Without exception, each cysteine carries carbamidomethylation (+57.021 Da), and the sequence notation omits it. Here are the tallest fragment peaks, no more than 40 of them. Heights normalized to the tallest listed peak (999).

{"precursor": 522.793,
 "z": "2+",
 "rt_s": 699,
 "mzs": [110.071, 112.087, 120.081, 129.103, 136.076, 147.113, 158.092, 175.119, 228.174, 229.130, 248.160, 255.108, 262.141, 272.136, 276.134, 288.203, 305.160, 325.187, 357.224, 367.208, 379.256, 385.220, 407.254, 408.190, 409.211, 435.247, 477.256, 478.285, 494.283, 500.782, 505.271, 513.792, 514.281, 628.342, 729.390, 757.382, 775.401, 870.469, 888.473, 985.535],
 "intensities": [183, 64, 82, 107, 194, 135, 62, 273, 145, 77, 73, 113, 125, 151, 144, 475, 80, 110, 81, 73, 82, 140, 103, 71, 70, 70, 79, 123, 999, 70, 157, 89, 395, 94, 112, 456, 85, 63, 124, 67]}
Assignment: RITQEEIR - 0.99
PTMs: none
Molecular formula: C43H77N15O15
Calculated mass: 1043.5724 Da
Backbone bonds with an ion: 5 of 7
Taxon: Equus caballus
Observed mass: 1043.571 Da
Residues the ladder does not order: T3-E5
Annotated peaks:
112.09 → immonium R-17
158.09 → y(1)-17
175.12 → y(1)
288.20 → y(2)
513.79 → precursor-18(2+)
514.28 → precursor-17(2+)
628.34 → b(5)
729.39 → a(6)
757.38 → b(6)
775.40 → y(6)
870.47 → b(7)
888.47 → y(7)

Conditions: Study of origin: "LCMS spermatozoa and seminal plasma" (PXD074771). The sample originates from Equus caballus. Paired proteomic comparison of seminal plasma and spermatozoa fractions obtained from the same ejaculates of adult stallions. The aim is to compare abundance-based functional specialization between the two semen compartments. Sample details: material: seminal plasma. Enzyme used for proteolysis: trypsin. The measurements used Q Exactive HF as the mass spectrometer and HCD for fragmentation.